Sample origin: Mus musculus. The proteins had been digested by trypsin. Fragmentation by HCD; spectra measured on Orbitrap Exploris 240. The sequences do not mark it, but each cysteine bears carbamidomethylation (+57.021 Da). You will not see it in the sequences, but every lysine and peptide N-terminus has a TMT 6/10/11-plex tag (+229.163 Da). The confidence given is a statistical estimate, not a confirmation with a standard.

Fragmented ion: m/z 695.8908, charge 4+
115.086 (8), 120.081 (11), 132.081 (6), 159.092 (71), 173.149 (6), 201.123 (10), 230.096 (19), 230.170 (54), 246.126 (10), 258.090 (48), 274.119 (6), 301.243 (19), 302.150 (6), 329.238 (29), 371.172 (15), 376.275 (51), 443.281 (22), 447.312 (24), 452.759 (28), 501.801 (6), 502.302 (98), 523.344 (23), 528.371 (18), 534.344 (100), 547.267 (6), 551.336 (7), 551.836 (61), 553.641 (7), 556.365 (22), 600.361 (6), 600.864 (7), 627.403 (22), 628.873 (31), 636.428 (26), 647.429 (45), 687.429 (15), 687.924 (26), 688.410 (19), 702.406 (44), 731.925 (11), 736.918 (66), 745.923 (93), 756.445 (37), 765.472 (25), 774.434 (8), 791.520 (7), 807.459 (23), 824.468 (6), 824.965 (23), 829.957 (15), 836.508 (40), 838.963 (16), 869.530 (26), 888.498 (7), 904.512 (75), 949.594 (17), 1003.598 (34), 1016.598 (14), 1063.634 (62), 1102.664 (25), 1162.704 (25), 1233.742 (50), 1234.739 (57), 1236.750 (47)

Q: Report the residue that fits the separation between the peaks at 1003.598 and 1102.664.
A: The gap is 99.066, which matches valine (V), residue mass 99.068.

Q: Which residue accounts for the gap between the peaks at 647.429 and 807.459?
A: Gap 160.030: cysteine (C) with carbamidomethylation, residue mass 160.031.

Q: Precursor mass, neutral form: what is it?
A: Using (m/z − 1.00728) × 4, the mass is 2779.534 Da.

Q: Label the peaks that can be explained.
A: y1 +K (376.275) | y2 +A (447.312) | y3 +S (534.344) | y4 +I (647.429) | y5 +C (807.459) | y6 +P (904.512) | y6 2+ (452.759) | b3 +GKF (791.520) | b5 +PD (1003.598) | b5 2+ (502.302) | b6 +V (1102.664) | b6 2+ (551.836) | b7 2+ +P (600.361) | b8 2+ +G (628.873) | b9 2+ +F (702.406) | b10 2+ +S (745.923) | b11 2+ +W (838.963) | b12 2+ +V (888.498) | b10-H2O 2+ (736.918) | b11-H2O 2+ (829.957) | VT internal (201.123) | PC-CO internal (230.096) | PC internal (258.090) | SW internal (274.119) | PGF internal (302.150) | PCI internal (371.172) | immonium F (120.081) | immonium W (159.092) | cleaved tag (230.170) | b7 2+ isotope (600.864)

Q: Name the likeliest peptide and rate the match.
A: GKFPDVPGFSWVTPCISAK [0.99]
Looks chimeric with: VNLAELFK/2 at m/z 696.44, with b2 (443.281) | y2 (523.344) | b3 (556.365) | b4 (627.403) | y3 (636.428) | b5 (756.445) | y4 (765.472) | y5 (836.508) | b6 (869.530) | y6 (949.594) | b7 (1016.598) | y7 (1063.634)